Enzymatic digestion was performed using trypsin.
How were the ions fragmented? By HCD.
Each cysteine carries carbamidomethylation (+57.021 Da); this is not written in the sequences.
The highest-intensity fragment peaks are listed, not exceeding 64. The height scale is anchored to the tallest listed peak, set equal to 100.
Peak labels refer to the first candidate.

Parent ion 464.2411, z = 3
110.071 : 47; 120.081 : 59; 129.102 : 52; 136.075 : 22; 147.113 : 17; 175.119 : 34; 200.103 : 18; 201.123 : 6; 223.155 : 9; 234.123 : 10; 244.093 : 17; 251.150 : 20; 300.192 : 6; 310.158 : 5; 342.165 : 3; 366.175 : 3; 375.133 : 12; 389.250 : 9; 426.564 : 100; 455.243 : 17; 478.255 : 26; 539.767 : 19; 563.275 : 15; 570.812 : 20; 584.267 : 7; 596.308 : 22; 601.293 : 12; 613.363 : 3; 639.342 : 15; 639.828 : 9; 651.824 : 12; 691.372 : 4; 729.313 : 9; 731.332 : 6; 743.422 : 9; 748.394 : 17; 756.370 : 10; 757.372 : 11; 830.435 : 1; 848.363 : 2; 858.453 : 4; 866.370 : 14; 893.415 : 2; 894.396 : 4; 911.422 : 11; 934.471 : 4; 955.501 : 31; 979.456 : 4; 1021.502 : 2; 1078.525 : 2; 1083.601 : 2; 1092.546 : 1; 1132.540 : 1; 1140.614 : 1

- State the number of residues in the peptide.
  Its length is 15 residues.

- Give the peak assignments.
  y1 at 147.113, y7 at 563.275, y8 at 691.372, y9 at 748.394, y10 at 934.471, y11 at 1021.502, y12 at 1078.525, y12 2+ at 539.767, y13 2+ at 596.308, b2 at 200.103, y1-H2O at 129.102, y2-NH3 at 201.123, y14-NH3 2+ at 651.824

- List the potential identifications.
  {"AQLGSWGKGSSGGAK": "confident, 99%"}

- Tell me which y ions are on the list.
  y1, y7, y8, y9, y10, y11, y12 and y13.